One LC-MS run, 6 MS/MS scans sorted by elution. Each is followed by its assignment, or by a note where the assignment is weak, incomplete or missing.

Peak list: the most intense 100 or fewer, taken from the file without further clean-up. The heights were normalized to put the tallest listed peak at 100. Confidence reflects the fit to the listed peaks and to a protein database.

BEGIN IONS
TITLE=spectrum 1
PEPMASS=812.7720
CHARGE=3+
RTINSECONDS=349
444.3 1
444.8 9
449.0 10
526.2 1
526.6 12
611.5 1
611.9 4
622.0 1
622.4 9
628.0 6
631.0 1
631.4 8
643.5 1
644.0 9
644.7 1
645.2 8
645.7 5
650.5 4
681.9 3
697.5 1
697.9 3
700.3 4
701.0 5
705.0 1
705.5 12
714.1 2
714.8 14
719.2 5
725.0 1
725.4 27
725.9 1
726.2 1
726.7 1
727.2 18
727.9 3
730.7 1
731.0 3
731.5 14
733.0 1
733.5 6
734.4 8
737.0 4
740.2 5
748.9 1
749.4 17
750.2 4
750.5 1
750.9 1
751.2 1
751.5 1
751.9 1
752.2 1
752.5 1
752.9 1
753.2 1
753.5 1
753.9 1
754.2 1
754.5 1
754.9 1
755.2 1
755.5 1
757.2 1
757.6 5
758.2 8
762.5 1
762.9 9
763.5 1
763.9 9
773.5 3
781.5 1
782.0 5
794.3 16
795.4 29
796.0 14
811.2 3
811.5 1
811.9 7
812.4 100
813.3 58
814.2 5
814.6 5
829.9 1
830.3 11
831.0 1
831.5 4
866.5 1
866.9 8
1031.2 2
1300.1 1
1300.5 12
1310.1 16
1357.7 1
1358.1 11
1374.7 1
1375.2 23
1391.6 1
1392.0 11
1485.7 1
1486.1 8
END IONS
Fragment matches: none made
Candidates: no peptide assigned

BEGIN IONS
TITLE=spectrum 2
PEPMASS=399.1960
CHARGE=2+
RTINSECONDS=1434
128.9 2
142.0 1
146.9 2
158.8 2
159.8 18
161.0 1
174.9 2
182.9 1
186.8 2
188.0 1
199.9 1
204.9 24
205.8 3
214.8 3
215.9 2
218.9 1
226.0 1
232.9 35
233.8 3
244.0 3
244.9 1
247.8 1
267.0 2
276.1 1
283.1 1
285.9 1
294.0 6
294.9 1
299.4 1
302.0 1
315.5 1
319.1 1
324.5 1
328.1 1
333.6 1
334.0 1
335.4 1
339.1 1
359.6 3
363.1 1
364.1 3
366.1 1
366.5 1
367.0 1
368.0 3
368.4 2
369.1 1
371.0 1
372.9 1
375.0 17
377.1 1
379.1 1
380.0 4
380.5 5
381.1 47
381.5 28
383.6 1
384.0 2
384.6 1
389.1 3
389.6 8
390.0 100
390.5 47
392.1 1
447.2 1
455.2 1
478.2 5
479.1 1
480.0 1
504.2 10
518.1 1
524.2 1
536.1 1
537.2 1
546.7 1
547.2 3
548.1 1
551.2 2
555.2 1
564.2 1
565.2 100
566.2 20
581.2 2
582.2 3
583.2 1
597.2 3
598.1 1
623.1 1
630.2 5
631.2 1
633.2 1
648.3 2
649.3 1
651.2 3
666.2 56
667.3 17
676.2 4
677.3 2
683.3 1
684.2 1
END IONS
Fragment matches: none made
Candidates: none found

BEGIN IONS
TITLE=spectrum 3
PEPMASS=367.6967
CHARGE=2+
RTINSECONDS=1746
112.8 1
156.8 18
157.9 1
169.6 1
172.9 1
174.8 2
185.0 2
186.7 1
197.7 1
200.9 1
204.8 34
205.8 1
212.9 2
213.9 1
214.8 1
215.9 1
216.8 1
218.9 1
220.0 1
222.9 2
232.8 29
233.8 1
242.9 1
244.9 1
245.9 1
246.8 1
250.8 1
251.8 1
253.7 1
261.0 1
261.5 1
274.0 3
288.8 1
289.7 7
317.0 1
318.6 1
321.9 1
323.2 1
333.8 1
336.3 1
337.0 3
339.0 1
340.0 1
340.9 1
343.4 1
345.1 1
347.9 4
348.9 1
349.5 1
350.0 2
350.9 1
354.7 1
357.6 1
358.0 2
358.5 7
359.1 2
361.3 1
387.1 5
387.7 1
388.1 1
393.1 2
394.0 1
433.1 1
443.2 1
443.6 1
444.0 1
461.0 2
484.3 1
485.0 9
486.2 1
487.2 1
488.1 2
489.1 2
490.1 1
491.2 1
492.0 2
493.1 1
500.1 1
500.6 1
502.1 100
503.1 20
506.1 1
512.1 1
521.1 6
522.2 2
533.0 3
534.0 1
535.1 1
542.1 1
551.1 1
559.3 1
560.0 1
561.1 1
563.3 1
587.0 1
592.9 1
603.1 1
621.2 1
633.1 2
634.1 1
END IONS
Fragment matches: none made
Candidates: no reliable match

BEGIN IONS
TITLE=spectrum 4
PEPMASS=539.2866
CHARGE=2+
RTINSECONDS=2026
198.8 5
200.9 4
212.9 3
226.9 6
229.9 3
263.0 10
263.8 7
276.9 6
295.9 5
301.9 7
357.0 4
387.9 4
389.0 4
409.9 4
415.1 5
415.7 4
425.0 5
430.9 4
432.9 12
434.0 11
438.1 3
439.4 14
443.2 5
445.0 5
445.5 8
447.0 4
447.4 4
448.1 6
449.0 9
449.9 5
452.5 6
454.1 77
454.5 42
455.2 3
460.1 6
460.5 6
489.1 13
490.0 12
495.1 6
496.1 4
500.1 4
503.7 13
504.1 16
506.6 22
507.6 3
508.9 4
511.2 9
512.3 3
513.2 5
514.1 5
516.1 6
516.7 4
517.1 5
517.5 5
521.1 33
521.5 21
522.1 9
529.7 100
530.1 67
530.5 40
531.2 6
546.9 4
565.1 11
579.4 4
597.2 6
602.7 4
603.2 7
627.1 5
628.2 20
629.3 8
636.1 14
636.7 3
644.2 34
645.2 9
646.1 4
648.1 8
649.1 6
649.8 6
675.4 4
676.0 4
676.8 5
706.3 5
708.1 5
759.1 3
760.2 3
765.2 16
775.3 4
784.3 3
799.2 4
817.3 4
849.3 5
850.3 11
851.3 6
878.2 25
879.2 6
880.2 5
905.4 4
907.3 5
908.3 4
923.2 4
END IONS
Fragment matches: none made
Candidates: no reliable match

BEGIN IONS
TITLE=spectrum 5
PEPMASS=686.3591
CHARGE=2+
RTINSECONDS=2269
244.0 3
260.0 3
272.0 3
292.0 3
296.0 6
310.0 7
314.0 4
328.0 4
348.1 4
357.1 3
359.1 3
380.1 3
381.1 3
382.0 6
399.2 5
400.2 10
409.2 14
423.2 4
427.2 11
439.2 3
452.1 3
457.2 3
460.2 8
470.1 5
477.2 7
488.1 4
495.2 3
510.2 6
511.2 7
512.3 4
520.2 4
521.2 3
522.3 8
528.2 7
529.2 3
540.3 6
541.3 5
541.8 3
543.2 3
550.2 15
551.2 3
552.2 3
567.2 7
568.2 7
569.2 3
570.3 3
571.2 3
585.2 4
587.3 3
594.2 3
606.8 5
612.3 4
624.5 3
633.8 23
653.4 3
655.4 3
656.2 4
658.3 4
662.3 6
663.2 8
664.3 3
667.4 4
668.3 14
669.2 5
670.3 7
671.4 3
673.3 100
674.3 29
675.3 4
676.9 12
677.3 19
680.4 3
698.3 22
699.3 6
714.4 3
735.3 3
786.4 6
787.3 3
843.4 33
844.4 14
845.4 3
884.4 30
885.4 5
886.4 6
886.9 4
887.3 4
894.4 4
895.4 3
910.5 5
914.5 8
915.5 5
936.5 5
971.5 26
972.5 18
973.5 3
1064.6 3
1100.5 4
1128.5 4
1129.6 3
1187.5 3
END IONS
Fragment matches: 587.3 is y5+; 658.3 is y6+; 884.4 is y8+; 1187.5 is y11+; 359.1 is b4+; 488.1 is b5+; 585.2 is b6+; 714.4 is b7+; 886.4 is b9+; 1128.5 is b11+; 570.3 is y5-NH3+; 567.2 is b6-H2O+; 460.2 is a5+; 677.3 is precursor-H2O++; 885.4 is y8+ iso1; 1129.6 is b11+ iso1
Candidates:
* ALSSEPEATEIPK (40%)
* ELDGIVADAPFPK (20%)
* none of these (40%)
Another sequence also explains some of the peaks.

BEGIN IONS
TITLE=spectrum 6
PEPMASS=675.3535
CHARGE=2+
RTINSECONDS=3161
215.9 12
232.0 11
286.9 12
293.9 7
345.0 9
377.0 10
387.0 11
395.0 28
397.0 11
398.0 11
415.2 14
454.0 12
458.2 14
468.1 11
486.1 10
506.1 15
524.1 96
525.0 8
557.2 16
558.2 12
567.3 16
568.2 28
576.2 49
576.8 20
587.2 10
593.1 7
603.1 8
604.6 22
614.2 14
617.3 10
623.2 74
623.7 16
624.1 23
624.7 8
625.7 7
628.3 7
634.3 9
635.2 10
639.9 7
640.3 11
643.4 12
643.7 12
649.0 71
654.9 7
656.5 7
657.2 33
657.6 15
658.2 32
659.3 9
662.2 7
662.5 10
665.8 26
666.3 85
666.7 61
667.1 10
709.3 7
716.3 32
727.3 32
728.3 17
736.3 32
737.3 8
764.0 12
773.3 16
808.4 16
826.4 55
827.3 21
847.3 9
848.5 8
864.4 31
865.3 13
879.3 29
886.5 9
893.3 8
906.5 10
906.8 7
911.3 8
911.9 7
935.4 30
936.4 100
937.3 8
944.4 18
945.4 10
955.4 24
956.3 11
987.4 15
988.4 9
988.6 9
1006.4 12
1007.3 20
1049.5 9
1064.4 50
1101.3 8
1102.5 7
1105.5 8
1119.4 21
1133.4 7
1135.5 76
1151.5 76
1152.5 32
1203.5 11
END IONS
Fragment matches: 293.9 is y2+; 395.0 is y3+; 524.1 is y4+; 623.2 is y5+; 736.3 is y6+; 864.4 is y7+; 935.4 is y8+; 1064.4 is y9+; 1151.5 is y10+; 576.2 is y10++; 415.2 is b4+; 486.1 is b5+; 614.2 is b6+; 727.3 is b7+; 826.4 is b8+; 955.4 is b9+; 1203.5 is b11+; 506.1 is y4-H2O+; 1133.4 is y10-H2O+; 468.1 is b5-H2O+; 709.3 is b7-H2O+; 808.4 is b8-H2O+; 458.2 is a5+; 666.3 is precursor-H2O++; 525.0 is y4+ iso1; 728.3 is b7+ iso1; 737.3 is y6+ iso1; 827.3 is b8+ iso1; 865.3 is y7+ iso1; 956.3 is b9+ iso1; 1152.5 is y10+ iso1
Candidates:
* VVSEAQIVETM[Oxidation]K (80%)
* VVTDAQIVETM[Oxidation]K (15%)
Another sequence also explains some of the peaks.

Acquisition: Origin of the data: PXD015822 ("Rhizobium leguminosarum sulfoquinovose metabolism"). Sampled organism(s): Rhizobium cf. leguminosarum. Whole-cell lysates in SDS buffer, acetone precipitation, urea/thiourea resuspension, TCEP reduction, chloroacetamide alkylation, overnight trypsin digestion, C18 StageTip cleanup; label-free DDA on LTQ Orbitrap Elite. Conditions of this sample: material: whole cell lysate; treatment: sulfoquinovose. For digestion, trypsin was used. Precursors were fragmented using CID; instrument: LTQ Orbitrap Elite. Fragment m/z values are accurate only to about 0.5.